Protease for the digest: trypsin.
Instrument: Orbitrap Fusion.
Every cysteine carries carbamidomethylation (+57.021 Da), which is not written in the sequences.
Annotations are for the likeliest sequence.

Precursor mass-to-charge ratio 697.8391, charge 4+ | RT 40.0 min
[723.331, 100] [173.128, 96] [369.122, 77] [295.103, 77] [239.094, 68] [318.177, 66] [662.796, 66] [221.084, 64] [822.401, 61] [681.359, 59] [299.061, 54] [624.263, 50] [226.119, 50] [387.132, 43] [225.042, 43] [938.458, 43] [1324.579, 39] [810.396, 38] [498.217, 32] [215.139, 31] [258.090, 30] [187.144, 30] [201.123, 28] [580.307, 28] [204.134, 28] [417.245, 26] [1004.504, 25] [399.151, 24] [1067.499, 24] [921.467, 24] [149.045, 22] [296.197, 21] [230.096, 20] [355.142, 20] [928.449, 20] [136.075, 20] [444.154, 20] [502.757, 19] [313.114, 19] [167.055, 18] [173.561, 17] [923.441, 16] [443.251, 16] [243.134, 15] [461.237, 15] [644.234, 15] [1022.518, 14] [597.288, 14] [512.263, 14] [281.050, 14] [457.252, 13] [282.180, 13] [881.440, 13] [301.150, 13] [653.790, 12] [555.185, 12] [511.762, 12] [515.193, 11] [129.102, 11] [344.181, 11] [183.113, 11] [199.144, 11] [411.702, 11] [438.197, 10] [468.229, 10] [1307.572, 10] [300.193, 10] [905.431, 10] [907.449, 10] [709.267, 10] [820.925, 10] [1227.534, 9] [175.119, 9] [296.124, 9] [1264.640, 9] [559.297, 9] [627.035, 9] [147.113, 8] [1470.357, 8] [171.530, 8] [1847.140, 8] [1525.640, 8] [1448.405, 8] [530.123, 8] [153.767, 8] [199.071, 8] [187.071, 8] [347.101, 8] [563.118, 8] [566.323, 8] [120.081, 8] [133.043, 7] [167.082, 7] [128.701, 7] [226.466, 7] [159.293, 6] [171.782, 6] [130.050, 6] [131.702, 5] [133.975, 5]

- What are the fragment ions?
  147.113 is y1 +K, 204.134 is y2 +G, 318.177 is y3 +N, 417.245 is y4 +V, 580.307 is y5 +Y, 681.359 is y6 +T, 810.396 is y7 +E, 881.440 is y8 +A, 938.458 is y9 +G, 1067.499 is y10 +E, 1227.534 is y11 +C, 1324.579 is y12 +P, 662.796 is y12(2+), 201.123 is b2 +SI, 923.441 is b9, 1022.518 is b10 +V, 129.102 is y1-H2O, 301.150 is y3-NH3, 653.790 is y12-H2O(2+), 183.113 is b2-H2O, 905.431 is b9-H2O, 1004.504 is b10-H2O, 173.128 is a2, 282.180 is internal VVT-H2O, 300.193 is internal VVT, 344.181 is internal TLE, 347.101 is internal CEG, 369.122 is internal EPC-H2O, 387.132 is internal EPC, 399.151 is internal PDGE, 438.197 is internal PQPD, 443.251 is internal VTLE, 444.154 is internal PCEG, 498.217 is internal PDGEV, 515.193 is internal PCEGA, 597.288 is internal PDGEVV, 624.263 is internal PQPDGE, 644.234 is internal PCEGAE, 133.043 is imm C(cam), 136.075 is imm Y

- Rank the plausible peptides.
  SIPQPDGEVVVTLEPCEGAETYVNGK
Conf.: confident

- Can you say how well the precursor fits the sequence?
  The mass error is 0.0 ppm, as the calculated m/z is 697.8391.